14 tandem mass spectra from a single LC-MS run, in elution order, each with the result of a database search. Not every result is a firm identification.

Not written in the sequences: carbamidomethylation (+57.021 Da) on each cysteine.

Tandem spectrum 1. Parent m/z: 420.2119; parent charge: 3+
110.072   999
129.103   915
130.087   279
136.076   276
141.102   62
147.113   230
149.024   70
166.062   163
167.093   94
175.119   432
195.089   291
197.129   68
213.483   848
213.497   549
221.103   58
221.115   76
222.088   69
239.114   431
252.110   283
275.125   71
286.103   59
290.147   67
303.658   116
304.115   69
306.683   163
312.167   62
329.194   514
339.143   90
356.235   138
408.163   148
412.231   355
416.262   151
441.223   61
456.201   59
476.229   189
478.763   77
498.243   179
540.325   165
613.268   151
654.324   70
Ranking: {"THTDSIKM[Oxidation]PGR": "70%", "something else": "30%"}
Explained peaks: {"y1 +R": 175.119, "y3 +PG": 329.194, "y4 +M[Oxidation]": 476.229, "b2 +TH": 239.114, "y4-CH4SO": 412.231, "y5-CH4SO": 540.325, "b2-H2O": 221.103, "a3": 312.167, "int(TDS-H2O)": 286.103, "int(TDS)": 304.115, "imm. H": 110.072}

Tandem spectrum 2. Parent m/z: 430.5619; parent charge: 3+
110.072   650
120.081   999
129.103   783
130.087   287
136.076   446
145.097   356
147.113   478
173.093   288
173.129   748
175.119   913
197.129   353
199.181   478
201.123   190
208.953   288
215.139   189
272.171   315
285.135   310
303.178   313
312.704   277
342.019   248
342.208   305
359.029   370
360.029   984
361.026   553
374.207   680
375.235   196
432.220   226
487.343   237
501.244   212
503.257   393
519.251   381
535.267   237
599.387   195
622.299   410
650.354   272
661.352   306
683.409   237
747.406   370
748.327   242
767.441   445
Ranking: {"LITAADTTAEQR": "60%", "ITEAVATATEQR": "25%"}
Explained peaks under the best match: {"y1 +R": 175.119, "y2 +Q": 303.178, "y3 +E": 432.220, "y4 +A": 503.257, "a2": 199.181}

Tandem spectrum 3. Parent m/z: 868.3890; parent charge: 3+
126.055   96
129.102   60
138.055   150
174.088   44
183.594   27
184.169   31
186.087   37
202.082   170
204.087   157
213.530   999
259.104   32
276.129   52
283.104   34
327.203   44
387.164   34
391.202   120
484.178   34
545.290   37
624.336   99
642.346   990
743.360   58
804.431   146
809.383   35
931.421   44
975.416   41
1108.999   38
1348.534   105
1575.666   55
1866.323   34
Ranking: {"NSGQNLEEDMGQSEQKADPPATEK": "90%"}
Explained peaks: {"y5": 545.290, "y6 +P": 642.346, "y14++": 743.360, "y20++": 1108.999, "b2 +NS": 202.082, "b3 +G": 259.104, "b4 +Q": 387.164, "y1-H2O": 129.102, "y6-H2O": 624.336, "b5-NH3": 484.178, "a2": 174.088, "int(GQ)": 186.087}

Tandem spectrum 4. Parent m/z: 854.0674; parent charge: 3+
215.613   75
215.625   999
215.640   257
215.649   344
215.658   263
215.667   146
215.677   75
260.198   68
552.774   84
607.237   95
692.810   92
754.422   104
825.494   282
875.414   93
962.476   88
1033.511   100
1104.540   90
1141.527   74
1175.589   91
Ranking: unidentified

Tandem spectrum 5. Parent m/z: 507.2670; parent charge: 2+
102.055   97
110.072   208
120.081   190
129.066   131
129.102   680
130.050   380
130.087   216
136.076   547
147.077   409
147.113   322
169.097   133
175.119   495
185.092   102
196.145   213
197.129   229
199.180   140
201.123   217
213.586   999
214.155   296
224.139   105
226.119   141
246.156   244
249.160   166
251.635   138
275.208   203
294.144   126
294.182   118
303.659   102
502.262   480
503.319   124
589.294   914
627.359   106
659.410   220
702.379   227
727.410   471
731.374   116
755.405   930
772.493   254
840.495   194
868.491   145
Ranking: unknown

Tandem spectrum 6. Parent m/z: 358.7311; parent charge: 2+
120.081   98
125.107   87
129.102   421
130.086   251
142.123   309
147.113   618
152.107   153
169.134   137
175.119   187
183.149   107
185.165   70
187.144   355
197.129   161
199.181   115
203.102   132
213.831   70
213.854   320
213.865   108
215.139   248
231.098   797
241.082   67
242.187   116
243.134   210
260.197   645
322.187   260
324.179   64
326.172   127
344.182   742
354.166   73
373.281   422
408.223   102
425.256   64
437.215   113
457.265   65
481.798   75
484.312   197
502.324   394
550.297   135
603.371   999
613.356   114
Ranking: no confident match

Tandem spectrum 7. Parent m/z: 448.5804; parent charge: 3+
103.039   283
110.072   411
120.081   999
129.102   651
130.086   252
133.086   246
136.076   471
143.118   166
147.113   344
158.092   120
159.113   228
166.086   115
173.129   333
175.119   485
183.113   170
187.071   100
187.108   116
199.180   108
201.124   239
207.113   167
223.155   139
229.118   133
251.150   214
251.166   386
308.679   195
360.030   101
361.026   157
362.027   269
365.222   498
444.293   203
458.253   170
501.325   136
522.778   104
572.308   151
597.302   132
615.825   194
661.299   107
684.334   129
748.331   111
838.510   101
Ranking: {"SITSHASKSQGIK": "70%", "something else": "30%"}
Explained peaks: {"y1 +K": 147.113, "y3++ +GI": 159.113, "y11++": 572.308, "b2 +SI": 201.124, "b6": 597.302, "b7 +S": 684.334, "y1-H2O": 129.102, "y1-NH3": 130.086, "b2-H2O": 183.113, "a2": 173.129, "imm. H": 110.072}

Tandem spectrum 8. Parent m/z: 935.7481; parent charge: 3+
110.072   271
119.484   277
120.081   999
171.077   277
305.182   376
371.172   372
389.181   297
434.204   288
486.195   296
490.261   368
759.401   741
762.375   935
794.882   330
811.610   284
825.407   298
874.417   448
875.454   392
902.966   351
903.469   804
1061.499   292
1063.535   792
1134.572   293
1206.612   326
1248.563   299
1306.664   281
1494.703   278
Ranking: not identified
Part of the spectrum fits: QGTFCVDCETYHTAASTLGSQGQTGK, 3+, precursor 935.41. Ions: y3 305.182, b4 434.204, y5 490.261, y8 762.375, y9 875.454, y11 1063.535, y12 1134.572, y14 1306.664

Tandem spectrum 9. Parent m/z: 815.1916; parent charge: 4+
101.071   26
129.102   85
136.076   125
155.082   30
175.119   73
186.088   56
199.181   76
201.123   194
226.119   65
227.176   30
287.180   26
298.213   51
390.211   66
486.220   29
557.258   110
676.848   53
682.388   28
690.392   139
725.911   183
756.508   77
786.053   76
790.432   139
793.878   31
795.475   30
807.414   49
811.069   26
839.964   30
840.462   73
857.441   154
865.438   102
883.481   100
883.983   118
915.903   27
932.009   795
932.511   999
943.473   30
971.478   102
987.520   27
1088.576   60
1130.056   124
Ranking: no confident match

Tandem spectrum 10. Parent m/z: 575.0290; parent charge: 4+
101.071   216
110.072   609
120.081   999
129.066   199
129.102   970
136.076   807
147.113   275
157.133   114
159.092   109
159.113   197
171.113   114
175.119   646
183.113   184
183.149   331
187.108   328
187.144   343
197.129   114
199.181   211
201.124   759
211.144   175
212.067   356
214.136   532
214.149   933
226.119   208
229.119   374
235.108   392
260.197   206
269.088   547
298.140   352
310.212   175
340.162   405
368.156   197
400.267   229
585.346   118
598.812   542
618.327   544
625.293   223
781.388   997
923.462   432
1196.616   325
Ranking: {"KNLFEGGEAWNQNSAKAMSSK": "60%", "something else": "40%"}
Explained peaks: {"y1 +K": 147.113, "y9": 923.462, "y1-H2O": 129.102, "b2-NH3": 226.119, "imm. Q": 101.071, "imm. F": 120.081, "imm. W": 159.092}

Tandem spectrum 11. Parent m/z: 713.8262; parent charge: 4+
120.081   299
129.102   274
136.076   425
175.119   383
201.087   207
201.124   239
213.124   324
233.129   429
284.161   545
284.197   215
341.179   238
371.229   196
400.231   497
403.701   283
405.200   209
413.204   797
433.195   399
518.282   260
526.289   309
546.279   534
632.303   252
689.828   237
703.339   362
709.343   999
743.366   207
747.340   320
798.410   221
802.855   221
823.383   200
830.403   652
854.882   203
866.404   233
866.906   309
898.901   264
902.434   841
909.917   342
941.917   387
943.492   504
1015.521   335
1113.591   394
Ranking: no peptide assigned

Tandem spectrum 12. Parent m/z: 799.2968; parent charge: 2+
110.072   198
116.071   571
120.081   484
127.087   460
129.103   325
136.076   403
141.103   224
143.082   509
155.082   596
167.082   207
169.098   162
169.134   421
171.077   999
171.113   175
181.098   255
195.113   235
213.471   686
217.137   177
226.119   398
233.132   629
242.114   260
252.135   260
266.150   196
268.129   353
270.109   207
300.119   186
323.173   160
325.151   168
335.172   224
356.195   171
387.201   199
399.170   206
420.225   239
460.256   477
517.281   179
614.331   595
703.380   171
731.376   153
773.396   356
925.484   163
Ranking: none found

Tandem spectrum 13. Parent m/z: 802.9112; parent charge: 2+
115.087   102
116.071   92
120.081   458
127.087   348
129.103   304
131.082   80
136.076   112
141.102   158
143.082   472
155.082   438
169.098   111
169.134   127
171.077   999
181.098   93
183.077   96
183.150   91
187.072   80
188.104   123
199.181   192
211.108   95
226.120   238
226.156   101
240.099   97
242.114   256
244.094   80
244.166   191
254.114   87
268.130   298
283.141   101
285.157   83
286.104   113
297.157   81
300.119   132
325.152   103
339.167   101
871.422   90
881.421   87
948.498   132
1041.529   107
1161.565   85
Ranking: unidentified

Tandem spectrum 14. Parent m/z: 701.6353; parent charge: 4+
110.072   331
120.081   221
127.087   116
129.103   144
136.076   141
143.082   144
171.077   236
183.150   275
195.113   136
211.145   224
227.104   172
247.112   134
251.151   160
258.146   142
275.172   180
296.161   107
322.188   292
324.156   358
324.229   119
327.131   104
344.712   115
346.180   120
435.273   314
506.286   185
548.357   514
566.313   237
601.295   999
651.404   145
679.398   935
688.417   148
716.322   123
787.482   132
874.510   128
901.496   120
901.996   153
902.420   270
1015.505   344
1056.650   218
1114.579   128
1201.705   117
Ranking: {"LHALLMPPEPIIINHVISVDPNDQK": "99%"}
Explained peaks: {"y2 +QK": 275.172, "y5 +PND": 601.295, "y6 +D": 716.322, "y8 +SV": 902.420, "y9 +I": 1015.505, "y10 +V": 1114.579, "y16++": 901.496, "b2 +LH": 251.151, "b3 +A": 322.188, "b4 +L": 435.273, "b5 +L": 548.357, "b6 +M": 679.398, "y1-H2O": 129.103, "y2-NH3": 258.146, "a6": 651.404, "int(PI-CO)": 183.150, "int(PP)": 195.113, "int(PI)": 211.145, "int(PE)": 227.104, "int(PPE)": 324.156, "int(PII)": 324.229, "int(DPN)": 327.131, "int(PIIINH)": 688.417, "imm. H": 110.072, "y16++ iso1": 901.996}

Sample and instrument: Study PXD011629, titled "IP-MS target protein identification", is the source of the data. Monoclonal antibodies were used to immunoprecipitate their target proteins from cell culture extracts, maize or zebrafish tissue lysates. The specific bands, identified by comparison with a negative antibody control on SDS-PAGE and Western blot, were excised and analysed by LC-MS/MS to identify the antigen. Antibody cross-linked to CNBr-activated Sepharose 4B, pull-down from membrane or nuclear extracts; target band excised from Coomassie-stained SDS-PAGE, in-gel digested; LC-MS/MS on Q Exactive or LTQ Orbitrap Velos. Sample details: material: SDS-PAGE gel band of immunoprecipitate; treatment: immunoprecipitation with monoclonal antibody; extract: antibody pull-down, in-gel digest. Proteins were subjected to digestion with trypsin. Ions fragmented via HCD.